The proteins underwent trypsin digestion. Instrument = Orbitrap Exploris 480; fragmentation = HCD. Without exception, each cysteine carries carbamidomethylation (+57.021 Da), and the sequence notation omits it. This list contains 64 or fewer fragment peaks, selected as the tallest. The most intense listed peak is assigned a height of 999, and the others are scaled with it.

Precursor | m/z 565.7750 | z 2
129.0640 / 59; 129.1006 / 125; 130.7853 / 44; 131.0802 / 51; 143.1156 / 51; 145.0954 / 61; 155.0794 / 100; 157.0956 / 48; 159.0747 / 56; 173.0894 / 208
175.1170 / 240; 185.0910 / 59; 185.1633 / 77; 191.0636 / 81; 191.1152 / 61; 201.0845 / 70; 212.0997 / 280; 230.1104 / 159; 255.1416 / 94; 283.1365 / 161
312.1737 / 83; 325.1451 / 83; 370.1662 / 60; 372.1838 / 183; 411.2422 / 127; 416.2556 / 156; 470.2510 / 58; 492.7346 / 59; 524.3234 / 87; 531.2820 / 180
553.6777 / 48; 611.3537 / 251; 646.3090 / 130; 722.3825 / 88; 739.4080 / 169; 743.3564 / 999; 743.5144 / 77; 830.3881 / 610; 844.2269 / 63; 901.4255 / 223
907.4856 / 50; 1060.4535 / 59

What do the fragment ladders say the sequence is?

The 2+ precursor at m/z 565.7750 corresponds to a neutral mass of 1129.535 Da.

With water plus a proton (19.018) as the starting point, the y ladder from the C-terminus reads:
y1 175.1170: +156.0992 = R
y3 416.2556: +241.1386 = possibly L/I + Q
y4 531.2820: +115.0264 = D
y5 646.3090: +115.0270 = D
y6 743.3564: +97.0474 = P
y7 830.3881: +87.0317 = S
y8 901.4255: +71.0374 = A
Gap from the last y ion to MH+: 229.12 = possibly Q + T

b-ion ladder, read starting at the N-terminus, from a single proton (1.007):
b? 129.0640: +128.0567 = possibly Q, or A + G
b? 230.1104: +101.0464 = T

What the steps support is {128.0567}TASPDD{241.1386}R; they leave the rest open.

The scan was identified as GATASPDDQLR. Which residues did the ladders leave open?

- GA: calculated 128.059, observed 128.0567
- QL: calculated 241.143, observed 241.1386
The peptide's calculated mass is 1129.536 Da.

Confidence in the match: 99%
Peak labels:
* 129.0640 = b2
* 131.0802 = int AS-CO
* 145.0954 = int AT-CO
* 155.0794 = int AT-H2O
* 157.0956 = int SP-CO
* 159.0747 = int AS
* 173.0894 = int AT
* 175.1170 = y1
* 185.0910 = int SP
* 212.0997 = b3-H2O
* 230.1104 = b3
* 283.1365 = b4-H2O
* 370.1662 = b5-H2O
* 372.1838 = y6²⁺
* 416.2556 = y3
* 492.7346 = y9-H2O²⁺
* 531.2820 = y4
* 646.3090 = y5
* 743.3564 = y6
* 830.3881 = y7
* 901.4255 = y8